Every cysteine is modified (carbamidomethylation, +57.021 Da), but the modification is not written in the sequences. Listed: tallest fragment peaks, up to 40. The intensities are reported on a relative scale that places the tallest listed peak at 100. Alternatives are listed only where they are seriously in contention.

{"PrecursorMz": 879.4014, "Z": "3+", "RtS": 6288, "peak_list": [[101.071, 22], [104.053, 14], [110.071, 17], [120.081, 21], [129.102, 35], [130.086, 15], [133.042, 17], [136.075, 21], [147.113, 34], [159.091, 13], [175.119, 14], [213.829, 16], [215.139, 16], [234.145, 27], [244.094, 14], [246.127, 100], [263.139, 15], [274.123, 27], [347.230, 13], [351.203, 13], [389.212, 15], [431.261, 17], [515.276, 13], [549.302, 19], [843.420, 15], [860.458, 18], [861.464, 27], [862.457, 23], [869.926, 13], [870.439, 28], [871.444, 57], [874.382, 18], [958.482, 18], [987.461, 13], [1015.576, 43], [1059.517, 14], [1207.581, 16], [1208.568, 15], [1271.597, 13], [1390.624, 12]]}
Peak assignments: 147.11 is y1 +K; 431.26 is y4 +GNL; 871.44 is y8; 958.48 is y9 +S; 1059.52 is y10 +T; 1390.62 is y13 +DTD; 215.14 is b2 +LT; 874.38 is b8; 987.46 is b9 +I; 129.10 is y1-H2O; 130.09 is y1-NH3; 101.07 is imm(Q); 104.05 is imm(M)
Proposed peptide: LTDQETDAIMQDTDTSPDLDGNLK
Estimated confidence: 0.90
Modifications: none | Monoisotopic mass: 2635.1807 Da | Precursor error: +0.6 ppm | Share of listed intensity explained: 33% | Cleavages seen: 9 of 23 | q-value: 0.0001 | Source protein: Sulfhydryl light chain (DPMN_139298, A0A9D4G8A8) | Residues the ladder does not order: L1-T2, D3-A8, M10-Q11, D12-D14, P17-D20, G21-L23

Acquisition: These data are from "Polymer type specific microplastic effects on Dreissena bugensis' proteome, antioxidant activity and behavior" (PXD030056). The sample is from Dreissena rostriformis bugensis. Conditions of this sample: material: digestive gland. Protein digestion was performed with trypsin. Instrument | Q Exactive HF-X.